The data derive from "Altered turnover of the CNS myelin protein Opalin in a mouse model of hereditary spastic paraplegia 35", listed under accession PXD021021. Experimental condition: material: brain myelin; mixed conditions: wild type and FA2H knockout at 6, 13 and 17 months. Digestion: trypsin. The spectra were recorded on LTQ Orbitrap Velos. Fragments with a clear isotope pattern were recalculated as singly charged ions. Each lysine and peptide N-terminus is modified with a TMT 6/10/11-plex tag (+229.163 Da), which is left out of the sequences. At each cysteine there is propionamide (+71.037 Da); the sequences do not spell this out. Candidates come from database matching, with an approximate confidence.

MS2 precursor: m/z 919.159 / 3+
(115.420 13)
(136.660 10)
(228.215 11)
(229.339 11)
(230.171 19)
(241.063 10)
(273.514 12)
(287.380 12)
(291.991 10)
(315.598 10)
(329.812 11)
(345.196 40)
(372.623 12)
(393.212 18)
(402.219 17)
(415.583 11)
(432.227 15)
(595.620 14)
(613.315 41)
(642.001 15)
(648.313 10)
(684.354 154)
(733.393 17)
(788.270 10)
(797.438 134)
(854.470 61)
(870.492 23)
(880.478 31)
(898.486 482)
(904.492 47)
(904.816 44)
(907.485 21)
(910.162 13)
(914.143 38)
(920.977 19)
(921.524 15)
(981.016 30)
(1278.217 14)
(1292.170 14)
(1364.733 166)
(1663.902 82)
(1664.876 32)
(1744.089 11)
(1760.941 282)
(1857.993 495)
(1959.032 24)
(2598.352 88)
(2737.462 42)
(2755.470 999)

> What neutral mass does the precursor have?
2754.455 Da = 3 × (m/z − 1.00728).

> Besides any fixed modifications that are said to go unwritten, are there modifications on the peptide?
No, none to report.

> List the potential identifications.
DGPNALTPPPTTPEWVKFCR, probability 0.99

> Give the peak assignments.
2755.470,precursor
1857.993,y13
898.486,b7
1760.941,y12
1364.733,y8
684.354,b5
797.438,b6
1663.902,y11
613.315,b4
345.196,b1
880.478,b7-H2O
1959.032,y14
870.492,a7
920.977,y13-NH3(2+)
230.171,cleaved tag
393.212,TPPP internal
402.219,b2
733.393,y9(2+)

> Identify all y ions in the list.
y8, y9, y11, y12, y13 and y14.

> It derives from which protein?
Sodium/potassium-transporting ATPase subunit alpha-1 (Atp1a1, Q8VDN2), residues 75 to 94; the same sequence is also encoded elsewhere (other genes: 2).